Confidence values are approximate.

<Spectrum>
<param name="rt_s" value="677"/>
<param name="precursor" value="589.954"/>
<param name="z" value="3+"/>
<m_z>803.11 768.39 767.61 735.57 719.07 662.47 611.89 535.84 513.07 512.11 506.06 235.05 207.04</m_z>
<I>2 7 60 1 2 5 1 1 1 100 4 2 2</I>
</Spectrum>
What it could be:
- YAPLTEGLAGDEKEM(ox)K: 90%
Mods: oxidation on M15
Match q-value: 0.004
Protein match: Collagen alpha-1(XIV) chain (COL14A1, Q05707)
Precursor neutral mass: 1766.840 Da
Termini: one end was not made by the enzyme
Peaks accounted for: a2 207.04, b2 235.05, y14-H2O+++ 506.06, y14+++ 512.11, y14++ 767.61

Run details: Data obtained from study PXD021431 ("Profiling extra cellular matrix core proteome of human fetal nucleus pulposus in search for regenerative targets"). The biological source of the sample is Homo sapiens. The sample: material: nucleus pulposus tissue; extract: total protein (RIPA and 2% SDS), SDS-PAGE pre-fractionated. Peptides were produced with trypsin as the protease. Setup: LTQ Orbitrap Velos, CID. The fragment scans are low resolution (about ±0.5 m/z).